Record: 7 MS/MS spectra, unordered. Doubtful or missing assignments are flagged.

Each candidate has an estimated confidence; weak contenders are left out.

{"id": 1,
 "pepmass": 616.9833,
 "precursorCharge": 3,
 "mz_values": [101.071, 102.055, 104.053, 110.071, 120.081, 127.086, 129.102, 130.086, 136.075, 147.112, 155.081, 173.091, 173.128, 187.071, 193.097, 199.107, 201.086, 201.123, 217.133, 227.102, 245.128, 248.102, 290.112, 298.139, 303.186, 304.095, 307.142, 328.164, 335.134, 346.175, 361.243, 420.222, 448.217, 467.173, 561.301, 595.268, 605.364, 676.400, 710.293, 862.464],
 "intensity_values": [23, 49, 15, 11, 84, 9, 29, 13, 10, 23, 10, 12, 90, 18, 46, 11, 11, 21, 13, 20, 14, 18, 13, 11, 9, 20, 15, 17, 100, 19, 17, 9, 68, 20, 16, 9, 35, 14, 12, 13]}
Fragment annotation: y1 +K 147.112; y3 +TL 361.243; y5 +PF 605.364; y5++ 303.186; y6 +A 676.400; y8 +GE 862.464; b2 +[+57.0215]-YN 335.134; b3 +I 448.217; b4 +L 561.301; y1-H2O 129.102; y1-NH3 130.086; a1 193.097; a2 307.142; a3 420.222; int. EA-CO 173.091; int. EG 187.071; int. PE-CO 199.107; int. EA 201.086; int. PF-CO 217.133; int. PE 227.102; int. PF 245.128; int. PEA 298.139; int. PFT-H2O 328.164; int. PFT 346.175; E immonium 102.055; F immonium 120.081; Y immonium 136.075
Best match: [+57.0215]-YNILPEAEGEAPFTLK (moderate)

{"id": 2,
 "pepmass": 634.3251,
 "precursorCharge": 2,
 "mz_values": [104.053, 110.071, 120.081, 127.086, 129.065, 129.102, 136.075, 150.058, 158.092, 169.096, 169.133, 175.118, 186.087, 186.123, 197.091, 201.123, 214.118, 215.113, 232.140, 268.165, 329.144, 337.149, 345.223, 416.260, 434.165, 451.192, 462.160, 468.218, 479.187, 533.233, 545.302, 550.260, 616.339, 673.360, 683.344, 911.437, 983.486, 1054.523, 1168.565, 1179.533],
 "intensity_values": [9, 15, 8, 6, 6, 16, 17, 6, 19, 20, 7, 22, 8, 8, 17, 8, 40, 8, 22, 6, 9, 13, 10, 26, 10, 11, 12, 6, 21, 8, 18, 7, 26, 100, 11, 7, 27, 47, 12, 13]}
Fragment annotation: y1 +R 175.118; y2 +G 232.140; y3 +L 345.223; y4 +A 416.260; y5 +E 545.302; y6 +A 616.339; y7 +G 673.360; y10 +D[-18.0106]NV 983.486; y11 +A 1054.523; y12 +N 1168.565; b2 +VN 214.118; y1-NH3 158.092; y2-NH3 215.113; b2-NH3 197.091; b5-NH3 479.187; a2 186.123; int. GA 129.065; int. NA 186.087; int. GAEA 329.144
Best match: VNAD[-18.0106]NVGAEALGR (strong)
Protein: Hemoglobin subunit beta-2 (P11517)

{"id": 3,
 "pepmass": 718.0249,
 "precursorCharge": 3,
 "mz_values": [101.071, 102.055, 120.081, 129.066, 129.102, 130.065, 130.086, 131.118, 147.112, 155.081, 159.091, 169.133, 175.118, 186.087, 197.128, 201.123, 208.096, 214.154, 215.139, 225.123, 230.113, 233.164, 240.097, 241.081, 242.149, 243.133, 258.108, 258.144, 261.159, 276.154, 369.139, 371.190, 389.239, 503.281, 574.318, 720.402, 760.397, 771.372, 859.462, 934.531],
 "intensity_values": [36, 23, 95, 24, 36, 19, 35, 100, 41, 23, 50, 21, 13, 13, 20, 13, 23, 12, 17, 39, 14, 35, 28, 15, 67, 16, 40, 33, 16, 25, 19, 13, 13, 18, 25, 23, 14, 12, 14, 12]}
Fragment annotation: y1 +K 147.112; y2 +E 276.154; y3 +L 389.239; y4 +N 503.281; y5 +A 574.318; y6 +W 760.397; b2 +LQ 242.149; b3 +E 371.190; y1-H2O 129.102; y1-NH3 130.086; y2-H2O 258.144; b2-NH3 225.123; a2 214.154; int. GP 155.081; int. PV-CO 169.133; int. AN 186.087; int. PV 197.128; int. VT 201.123; int. LE-CO 215.139; int. TQ 230.113; int. QE-H2O 240.097; int. LE 243.133; int. QE 258.108; Q immonium 101.071; E immonium 102.055; F immonium 120.081; W immonium 159.091
Best match: LQEQLGPVTQEFWANLEK with a sodium ion in place of a proton (+21.982 Da) (unlocalised) (weak)

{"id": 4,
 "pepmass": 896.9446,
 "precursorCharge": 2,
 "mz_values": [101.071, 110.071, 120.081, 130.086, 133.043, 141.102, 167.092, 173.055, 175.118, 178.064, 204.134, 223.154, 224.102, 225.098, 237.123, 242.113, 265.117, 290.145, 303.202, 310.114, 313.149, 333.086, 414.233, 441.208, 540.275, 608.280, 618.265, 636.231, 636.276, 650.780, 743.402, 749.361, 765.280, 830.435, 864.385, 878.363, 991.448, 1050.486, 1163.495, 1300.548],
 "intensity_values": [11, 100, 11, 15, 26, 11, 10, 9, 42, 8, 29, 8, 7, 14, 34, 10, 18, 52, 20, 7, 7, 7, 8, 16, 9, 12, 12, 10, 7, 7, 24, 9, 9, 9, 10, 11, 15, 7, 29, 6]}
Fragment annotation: -
Best match: unidentified

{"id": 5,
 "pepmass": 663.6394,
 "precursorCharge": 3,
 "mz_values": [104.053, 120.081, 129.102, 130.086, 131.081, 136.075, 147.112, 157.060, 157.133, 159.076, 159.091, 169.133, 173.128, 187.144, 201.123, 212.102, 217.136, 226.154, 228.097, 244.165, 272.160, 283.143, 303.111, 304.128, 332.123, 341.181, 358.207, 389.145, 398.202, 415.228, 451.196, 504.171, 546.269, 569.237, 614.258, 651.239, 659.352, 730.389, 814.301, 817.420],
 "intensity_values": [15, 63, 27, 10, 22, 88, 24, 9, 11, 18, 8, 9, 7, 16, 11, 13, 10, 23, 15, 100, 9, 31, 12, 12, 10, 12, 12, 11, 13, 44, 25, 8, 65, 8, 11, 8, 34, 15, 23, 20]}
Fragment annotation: y1 +K 147.112; y2 +P 244.165; y3 +N 358.207; y4 +G 415.228; y5 +M 546.269; y6 +I 659.352; y7 +A 730.389; y8 +S 817.420; b7 814.301; y1-H2O 129.102; y1-NH3 130.086; y2-H2O 226.154; y3-NH3 341.181; y4-NH3 398.202; a2 283.143; int. SA-CO 131.081; int. SA 159.076; int. LS-CO 173.128; int. LS 201.123; int. NP 212.102; int. SAI 272.160; int. MGN 303.111; int. FD[-18.0106]S 332.123; int. D[-18.0106]SFG 389.145; M immonium 104.053; F immonium 120.081; Y immonium 136.075
Best match: YFD[-18.0106]SFGDLSSASAIMGNPK (weak) or YFDSFGD[-18.0106]LSSASAIMGNPK (weak) or YFDS[-18.0106]FGDLSSASAIMGNPK (very weak)
The site of the modification is ambiguous.

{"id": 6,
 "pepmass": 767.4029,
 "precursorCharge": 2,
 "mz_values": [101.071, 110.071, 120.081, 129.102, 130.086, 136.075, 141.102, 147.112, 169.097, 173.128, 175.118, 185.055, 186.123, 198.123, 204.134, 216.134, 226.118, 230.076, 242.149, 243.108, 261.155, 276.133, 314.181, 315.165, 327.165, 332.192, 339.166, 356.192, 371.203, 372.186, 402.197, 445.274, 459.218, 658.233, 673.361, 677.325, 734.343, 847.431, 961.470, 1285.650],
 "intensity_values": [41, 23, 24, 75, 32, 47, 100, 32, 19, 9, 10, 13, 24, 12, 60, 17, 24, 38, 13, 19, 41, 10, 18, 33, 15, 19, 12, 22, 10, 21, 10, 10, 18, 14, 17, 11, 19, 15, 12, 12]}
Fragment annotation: y1 +K 147.112; y2 +G 204.134; y3 +Q 332.192; y4 +L 445.274; b4 459.218; b6 +FQ 734.343; b7 +L 847.431; b8 +N 961.470; y1-H2O 129.102; y1-NH3 130.086; y2-H2O 186.123; y3-H2O 314.181; y3-NH3 315.165; b2-NH3 226.118; b3-NH3 327.165; int. QLN 356.192; Q immonium 101.071; F immonium 120.081
Best match: K[+57.0215]GTDFQLNQLQGK (very weak) or [+57.0215]-KGTDFQLNQLQGK (very weak) or KGTD[+57.0215]FQLNQLQGK (very weak)
The site of the modification is ambiguous.

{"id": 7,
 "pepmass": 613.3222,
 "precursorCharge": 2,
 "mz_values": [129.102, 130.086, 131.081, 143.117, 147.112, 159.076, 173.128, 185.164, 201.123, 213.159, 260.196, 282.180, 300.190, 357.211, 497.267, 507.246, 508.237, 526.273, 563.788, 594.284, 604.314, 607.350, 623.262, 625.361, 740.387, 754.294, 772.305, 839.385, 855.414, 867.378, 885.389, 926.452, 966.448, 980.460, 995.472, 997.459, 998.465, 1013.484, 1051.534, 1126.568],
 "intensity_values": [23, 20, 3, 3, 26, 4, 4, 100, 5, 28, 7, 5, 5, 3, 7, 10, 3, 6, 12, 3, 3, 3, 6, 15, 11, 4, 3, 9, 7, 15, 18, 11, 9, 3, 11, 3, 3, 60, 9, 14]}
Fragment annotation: y1 +K 147.112; y2 +I 260.196; y6 740.387; y7 +D 855.414; y8 +A 926.452; y9 +S 1013.484; y9++ 507.246; y10 +L 1126.568; y10++ 563.788; b2 +VL 213.159; b3 +S 300.190; b6 +ADD[+21.9819] 623.262; b9 +KTN 966.448; y1-H2O 129.102; y1-NH3 130.086; y3-NH3 357.211; y9-H2O 995.472; b3-H2O 282.180; a2 185.164; p-H2O++ 604.314; int. SA-CO 131.081; int. SA 159.076; int. LS-CO 173.128; int. LS 201.123
Best match: VLSADDKTNIK plus a sodium ion in place of a proton (+21.982 Da), site not determined (strong)

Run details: Taxon: Rattus norvegicus. Peptides were produced with trypsin as the protease.